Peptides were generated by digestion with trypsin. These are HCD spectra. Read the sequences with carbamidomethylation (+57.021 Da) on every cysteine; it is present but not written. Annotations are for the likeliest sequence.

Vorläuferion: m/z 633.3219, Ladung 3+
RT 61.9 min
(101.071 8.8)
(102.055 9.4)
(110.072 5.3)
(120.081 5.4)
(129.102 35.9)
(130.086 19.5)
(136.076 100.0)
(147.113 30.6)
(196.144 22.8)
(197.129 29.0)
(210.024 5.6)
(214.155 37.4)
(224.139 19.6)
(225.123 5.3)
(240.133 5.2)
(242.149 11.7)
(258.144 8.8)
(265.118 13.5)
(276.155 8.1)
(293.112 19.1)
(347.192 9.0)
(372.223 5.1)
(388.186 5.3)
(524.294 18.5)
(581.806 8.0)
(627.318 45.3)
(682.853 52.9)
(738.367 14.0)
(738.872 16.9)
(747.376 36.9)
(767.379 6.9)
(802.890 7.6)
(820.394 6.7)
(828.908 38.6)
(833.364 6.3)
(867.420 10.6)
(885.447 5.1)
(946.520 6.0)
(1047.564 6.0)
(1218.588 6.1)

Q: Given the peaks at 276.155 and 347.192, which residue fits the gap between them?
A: The step is 71.037; alanine (A) has residue mass 71.037 and matches it.

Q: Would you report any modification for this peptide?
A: No, there is none to report.

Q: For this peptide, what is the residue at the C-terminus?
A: It is lysine (K).

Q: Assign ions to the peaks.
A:
- Y immonium, 136.076
- y12 2+, 682.853
- prec-H2O 3+, 627.318
- y14 2+, 828.908
- a2, 214.155
- y13 2+, 747.376
- y1-H2O, 129.102
- y1, 147.113
- b2-H2O, 224.139
- y1-NH3, 130.086
- internal YE, 293.112
- y9 2+, 524.294
- y13-H2O 2+ isotope, 738.872
- y13-H2O 2+, 738.367
- internal YE-CO, 265.118
- b2, 242.149
- b15-H2O 2+, 867.420
- E immonium, 102.055
- y3, 347.192
- a1, 101.071
- y2-H2O, 258.144
- y2, 276.155
- y10 2+, 581.806
- b14-H2O 2+, 802.890
- b13-H2O 2+, 767.379
- y14-NH3 2+, 820.394
- b7-H2O, 833.364
- b2-NH3, 225.123
- b3-NH3, 388.186
- y15 2+, 885.447

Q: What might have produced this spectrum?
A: QLYETTDTTTRLQAEK - 0.99

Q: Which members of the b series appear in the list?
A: b2.